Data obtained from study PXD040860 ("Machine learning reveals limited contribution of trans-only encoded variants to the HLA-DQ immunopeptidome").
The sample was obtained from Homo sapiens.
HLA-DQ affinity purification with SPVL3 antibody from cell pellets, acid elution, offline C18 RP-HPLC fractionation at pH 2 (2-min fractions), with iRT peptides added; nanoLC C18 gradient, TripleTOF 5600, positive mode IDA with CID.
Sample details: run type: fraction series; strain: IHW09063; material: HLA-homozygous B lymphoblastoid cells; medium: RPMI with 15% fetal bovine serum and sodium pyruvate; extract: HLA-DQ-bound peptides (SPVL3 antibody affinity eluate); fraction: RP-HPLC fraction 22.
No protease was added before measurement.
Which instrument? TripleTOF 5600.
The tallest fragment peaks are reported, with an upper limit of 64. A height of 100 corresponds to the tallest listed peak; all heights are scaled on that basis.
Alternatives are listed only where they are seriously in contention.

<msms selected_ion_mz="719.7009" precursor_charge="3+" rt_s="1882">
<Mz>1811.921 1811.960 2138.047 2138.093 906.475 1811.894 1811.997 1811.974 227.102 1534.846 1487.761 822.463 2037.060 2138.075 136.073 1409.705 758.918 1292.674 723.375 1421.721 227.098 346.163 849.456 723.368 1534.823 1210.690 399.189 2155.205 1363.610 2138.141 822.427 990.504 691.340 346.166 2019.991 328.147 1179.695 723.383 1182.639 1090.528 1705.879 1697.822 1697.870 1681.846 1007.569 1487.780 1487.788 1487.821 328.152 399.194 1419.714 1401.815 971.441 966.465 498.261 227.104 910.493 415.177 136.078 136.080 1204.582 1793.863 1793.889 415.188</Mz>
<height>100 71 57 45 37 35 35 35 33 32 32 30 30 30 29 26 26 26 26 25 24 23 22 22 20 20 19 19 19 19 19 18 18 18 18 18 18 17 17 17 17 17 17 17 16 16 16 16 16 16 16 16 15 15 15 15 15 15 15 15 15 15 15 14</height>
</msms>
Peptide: LPNPSVDVKGIGDELYNPET 90%
Mods: none
Formula: C95H149N23O34
Error: +7.9 ppm
Share of listed intensity explained: 32%
Cleavages seen: 8 of 19
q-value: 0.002
Protein match: Polyamine-transporting ATPase 13A3 (ATP13A3, Q9H7F0)
Residues: 334-353
Measured neutral mass: 2156.081 Da
Order not shown by the fragments: L1-D7, K9-G10, I11-D13, P18-T20
Annotation:
m/z 136.078: imm(Y)
m/z 328.152: y3-H2O
m/z 346.163: y3
m/z 399.189: internal-PSVD
m/z 415.188: internal-IGDE
m/z 498.261: internal-PSVDV
m/z 723.368: b7
m/z 758.918: b15-H2O²⁺
m/z 822.427: b8
m/z 849.456: b16²⁺
m/z 906.475: b17²⁺
m/z 990.504: b10-NH3
m/z 1007.569: b10
m/z 1292.674: b13
m/z 1421.721: b14
m/z 1534.823: b15
m/z 1697.870: b16
m/z 1793.889: b17-H2O
m/z 1811.921: b17
m/z 2019.991: b19-H2O